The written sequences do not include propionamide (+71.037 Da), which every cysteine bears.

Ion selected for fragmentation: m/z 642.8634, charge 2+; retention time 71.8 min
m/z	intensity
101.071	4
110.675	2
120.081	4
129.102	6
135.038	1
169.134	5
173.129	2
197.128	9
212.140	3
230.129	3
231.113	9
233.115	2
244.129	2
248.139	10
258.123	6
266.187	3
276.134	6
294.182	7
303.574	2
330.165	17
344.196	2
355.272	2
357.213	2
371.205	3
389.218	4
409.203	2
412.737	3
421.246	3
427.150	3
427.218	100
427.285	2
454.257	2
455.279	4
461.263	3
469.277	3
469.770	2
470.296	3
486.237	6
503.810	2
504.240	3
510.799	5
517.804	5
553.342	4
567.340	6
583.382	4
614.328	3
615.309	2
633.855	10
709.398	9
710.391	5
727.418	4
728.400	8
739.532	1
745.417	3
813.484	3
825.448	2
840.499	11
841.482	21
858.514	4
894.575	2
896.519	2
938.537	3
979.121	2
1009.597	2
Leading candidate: QFIDKLLPPVD, firm, 99%
Monoisotopic mass: 1283.7125 Da | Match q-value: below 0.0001 | Protein: Acyl-protein thioesterase 1 (LYPLA1, Q3MHR0) | Organism: Bos taurus | Precursor neutral mass: 1283.712 Da
Peak assignments:
101.071	4	a1
110.675	2	?
120.081	4	imm F
129.102	6	?
135.038	1	?
169.134	5	PV-CO internal
173.129	2	?
197.128	9	PV internal
212.140	3	?
230.129	3	?
231.113	9	?
233.115	2	y2
244.129	2	DK internal
248.139	10	a2
258.123	6	b2-H2O
266.187	3	?
276.134	6	b2
294.182	7	PPV internal
303.574	2	?
330.165	17	y3
344.196	2	?
355.272	2	KLL internal
357.213	2	IDK internal
371.205	3	b3-H2O
389.218	4	b3
409.203	2	y4-H2O
412.737	3	?
421.246	3	b7-NH3++
427.150	3	?
427.218	100	y4
427.285	2	?
454.257	2	?
455.279	4	?
461.263	3	?
469.277	3	b8-H2O++
469.770	2	b8-NH3++
470.296	3	IDKL internal
486.237	6	b4-H2O
503.810	2	?
504.240	3	b4
510.799	5	?
517.804	5	b9-H2O++
553.342	4	?
567.340	6	b10-H2O++
583.382	4	?
614.328	3	b5-H2O
615.309	2	b5-NH3
633.855	10	p-H2O++
709.398	9	?
710.391	5	?
727.418	4	b6-H2O
728.400	8	b6-NH3
739.532	1	?
745.417	3	b6
813.484	3	?
825.448	2	?
840.499	11	b7-H2O
841.482	21	b7-NH3
858.514	4	b7
894.575	2	?
896.519	2	y8
938.537	3	b8-NH3
979.121	2	?
1009.597	2	y9

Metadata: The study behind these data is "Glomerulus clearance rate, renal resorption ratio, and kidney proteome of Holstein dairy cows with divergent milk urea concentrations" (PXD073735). Derived from Bos taurus. Conditions of this sample: strain: German Holstein; material: kidney cortex and medulla; medium: total mixed ration, 15% crude protein. The enzyme used for digestion was trypsin. Recorded on Q Exactive HF.